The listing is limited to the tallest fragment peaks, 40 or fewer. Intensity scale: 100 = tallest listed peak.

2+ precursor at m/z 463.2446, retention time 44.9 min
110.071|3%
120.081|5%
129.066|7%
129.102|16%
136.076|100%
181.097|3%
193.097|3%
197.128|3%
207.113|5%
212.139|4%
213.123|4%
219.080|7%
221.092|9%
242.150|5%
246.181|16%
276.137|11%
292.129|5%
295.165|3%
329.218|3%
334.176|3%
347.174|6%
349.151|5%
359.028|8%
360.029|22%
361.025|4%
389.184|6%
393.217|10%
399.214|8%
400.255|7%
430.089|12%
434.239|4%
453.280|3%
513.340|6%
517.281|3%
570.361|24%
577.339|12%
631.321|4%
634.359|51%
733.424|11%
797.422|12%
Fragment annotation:
y(2) +KV: 246.181
y(3) +M[Oxidation]: 393.217
y(5) +LA: 577.339
y(6) +G: 634.359
y(7) +Y: 797.422
y(7)^2: 399.214
b(2) +GA: 129.066
b(3) +Y: 292.129
b(4) +G: 349.151
y(3)-CH4SO: 329.218
y(4)-CH4SO: 400.255
y(5)-CH4SO: 513.340
y(6)-CH4SO: 570.361
y(7)-CH4SO: 733.424
internal-YG-CO: 193.097
internal-AM[Oxidation]: 219.080
internal-YG: 221.092
internal-GLA: 242.150
internal-M[Oxidation]K: 276.137
internal-YGL: 334.176
internal-AM[Oxidation]K: 347.174
internal-GLAM[Oxidation]: 389.184
imm. Y: 136.076
Shortlist:
#1 GAYGLAM[Oxidation]KV (99%)
Modifications: oxidation on M7
Elemental formula: C41H68N10O12S
Precursor mass error: +0.8 ppm
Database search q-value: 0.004
Neutral mass: 924.475 Da

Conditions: Taxon: Homo sapiens. Conditions of this sample: extract: HLA-I bound peptides (immunoprecipitation). Was there a digestion step? No, the peptides were measured without protease treatment. Mass spectrometer: Orbitrap Fusion Lumos. Fragmentation method: HCD.